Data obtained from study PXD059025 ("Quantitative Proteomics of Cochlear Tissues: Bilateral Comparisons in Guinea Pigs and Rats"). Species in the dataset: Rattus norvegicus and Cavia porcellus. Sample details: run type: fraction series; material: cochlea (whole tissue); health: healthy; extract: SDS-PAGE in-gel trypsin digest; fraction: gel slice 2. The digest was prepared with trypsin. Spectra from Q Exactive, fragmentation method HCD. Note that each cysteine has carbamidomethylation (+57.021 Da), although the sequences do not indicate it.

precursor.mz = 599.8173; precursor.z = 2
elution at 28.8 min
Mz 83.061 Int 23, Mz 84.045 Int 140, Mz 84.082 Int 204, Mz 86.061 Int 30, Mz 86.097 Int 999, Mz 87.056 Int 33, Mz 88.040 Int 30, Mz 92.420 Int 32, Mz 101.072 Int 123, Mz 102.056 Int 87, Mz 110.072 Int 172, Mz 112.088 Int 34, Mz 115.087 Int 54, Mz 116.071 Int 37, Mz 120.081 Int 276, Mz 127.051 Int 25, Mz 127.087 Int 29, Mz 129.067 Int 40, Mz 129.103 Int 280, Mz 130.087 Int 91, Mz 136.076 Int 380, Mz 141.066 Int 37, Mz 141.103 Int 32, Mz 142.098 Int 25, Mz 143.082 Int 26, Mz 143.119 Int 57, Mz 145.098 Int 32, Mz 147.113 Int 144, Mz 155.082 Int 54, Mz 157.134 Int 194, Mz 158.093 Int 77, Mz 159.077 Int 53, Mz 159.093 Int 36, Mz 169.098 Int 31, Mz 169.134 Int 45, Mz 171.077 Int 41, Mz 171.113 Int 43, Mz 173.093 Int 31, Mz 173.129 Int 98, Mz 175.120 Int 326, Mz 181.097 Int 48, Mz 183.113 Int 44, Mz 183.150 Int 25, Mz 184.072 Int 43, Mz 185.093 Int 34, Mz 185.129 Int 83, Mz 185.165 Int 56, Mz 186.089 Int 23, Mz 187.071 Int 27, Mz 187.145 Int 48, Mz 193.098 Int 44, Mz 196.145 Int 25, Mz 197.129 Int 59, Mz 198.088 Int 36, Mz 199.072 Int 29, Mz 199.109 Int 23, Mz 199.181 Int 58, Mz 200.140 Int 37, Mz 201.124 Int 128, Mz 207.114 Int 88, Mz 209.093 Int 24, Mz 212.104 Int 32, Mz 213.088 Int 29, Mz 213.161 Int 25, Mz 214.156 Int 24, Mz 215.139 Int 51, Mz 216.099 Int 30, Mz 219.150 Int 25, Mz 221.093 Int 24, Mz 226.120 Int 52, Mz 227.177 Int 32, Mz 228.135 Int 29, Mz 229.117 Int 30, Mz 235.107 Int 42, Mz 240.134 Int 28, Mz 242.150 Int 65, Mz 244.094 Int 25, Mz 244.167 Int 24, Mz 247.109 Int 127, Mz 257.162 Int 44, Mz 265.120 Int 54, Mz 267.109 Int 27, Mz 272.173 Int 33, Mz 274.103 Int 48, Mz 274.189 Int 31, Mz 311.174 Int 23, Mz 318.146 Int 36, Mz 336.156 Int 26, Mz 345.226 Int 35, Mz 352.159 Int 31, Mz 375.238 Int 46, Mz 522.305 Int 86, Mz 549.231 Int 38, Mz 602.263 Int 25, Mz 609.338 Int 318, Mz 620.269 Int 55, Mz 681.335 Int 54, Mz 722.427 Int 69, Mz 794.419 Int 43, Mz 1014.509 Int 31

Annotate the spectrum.
y1 +R: 175.120
y6: 681.335
y7 +L: 794.419
y9 +GY: 1014.509
b2 +AI: 185.129
b3 +G: 242.150
y1-NH3: 158.093
a2: 157.134
a3: 214.156
int SAG-H2O: 198.088
int SAG: 216.099
imm(Q-NH3): 84.045
imm(L/I): 86.097
imm(Q): 101.072
imm(R-NH3): 112.088
imm(Y): 136.076

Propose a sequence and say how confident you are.
AIGYLSAGYQR [90%]

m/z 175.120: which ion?
The signal at m/z 175.120 is annotated y1: the last residue (R), charge 1+.